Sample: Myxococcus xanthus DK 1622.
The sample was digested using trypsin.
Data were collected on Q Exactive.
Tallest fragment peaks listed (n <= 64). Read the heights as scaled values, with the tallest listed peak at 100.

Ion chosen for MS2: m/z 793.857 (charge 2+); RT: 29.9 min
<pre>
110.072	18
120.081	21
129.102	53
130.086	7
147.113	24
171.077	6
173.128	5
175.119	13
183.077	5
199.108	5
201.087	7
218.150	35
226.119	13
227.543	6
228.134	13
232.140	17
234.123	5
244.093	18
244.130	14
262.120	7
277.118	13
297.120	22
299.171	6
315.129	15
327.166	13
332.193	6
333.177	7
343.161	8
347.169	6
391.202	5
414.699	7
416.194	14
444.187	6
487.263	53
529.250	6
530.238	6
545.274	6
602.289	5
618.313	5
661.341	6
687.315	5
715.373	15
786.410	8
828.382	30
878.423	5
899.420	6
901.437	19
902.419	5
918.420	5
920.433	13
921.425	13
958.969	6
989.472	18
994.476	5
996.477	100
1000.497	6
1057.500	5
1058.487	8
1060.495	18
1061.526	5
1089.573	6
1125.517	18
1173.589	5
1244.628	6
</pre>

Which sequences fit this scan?
EANFEPAPEDGPGTR 99%

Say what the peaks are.
m/z 120.08: F immonium
m/z 175.12: y(1)
m/z 183.08: b(2)-H2O
m/z 201.09: b(2)
m/z 297.12: b(3)-H2O
m/z 315.13: b(3)
m/z 414.70: y(8)^2
m/z 444.19: b(4)-H2O
m/z 487.26: y(5)
m/z 602.29: y(6)
m/z 828.38: y(8)
m/z 899.42: y(9)
m/z 996.48: y(10)
m/z 1125.52: y(11)
Further peaks fit a co-eluting peptide: STAPTQVDAPAVTDGR [z=2] - y(2) 232.14, y(3) 347.17, y(7) 715.37, y(8) 786.41, y(9) 901.44